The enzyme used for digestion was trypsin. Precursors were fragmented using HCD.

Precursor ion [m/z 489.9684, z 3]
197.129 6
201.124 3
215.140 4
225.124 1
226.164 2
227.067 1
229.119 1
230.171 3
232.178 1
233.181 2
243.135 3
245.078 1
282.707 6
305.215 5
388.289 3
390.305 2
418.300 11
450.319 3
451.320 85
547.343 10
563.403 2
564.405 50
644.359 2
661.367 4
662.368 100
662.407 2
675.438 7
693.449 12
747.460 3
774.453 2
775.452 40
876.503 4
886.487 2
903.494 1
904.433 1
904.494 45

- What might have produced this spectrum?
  {"[TMTpro]-LEDLELK[TMTpro]": "95%"}

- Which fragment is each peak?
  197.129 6 unknown
201.124 3 internal DL-28
215.140 4 internal LE-28
225.124 1 internal LE-18
226.164 2 y1^2+
227.067 1 internal ED-18
229.119 1 internal DL
230.171 3 unknown
232.178 1 unknown
233.181 2 unknown
243.135 3 internal LE
245.078 1 internal ED
282.707 6 y2^2+
305.215 5 intact tag
388.289 3 unknown
390.305 2 a1
418.300 11 b1
450.319 3 unknown
451.320 85 y1
547.343 10 b2
563.403 2 unknown
564.405 50 y2
644.359 2 b3-18
661.367 4 unknown
662.368 100 b3
662.407 2 unknown
675.438 7 y3-18
693.449 12 y3
747.460 3 a4
774.453 2 unknown
775.452 40 b4
876.503 4 a5
886.487 2 b5-18
903.494 1 unknown
904.433 1 unknown
904.494 45 b5

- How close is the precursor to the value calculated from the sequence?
  The error is -0.5 ppm relative to the theoretical m/z of 489.9687.

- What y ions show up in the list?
  y1, y2 and y3.

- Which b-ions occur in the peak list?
  b1, b2, b3, b4 and b5.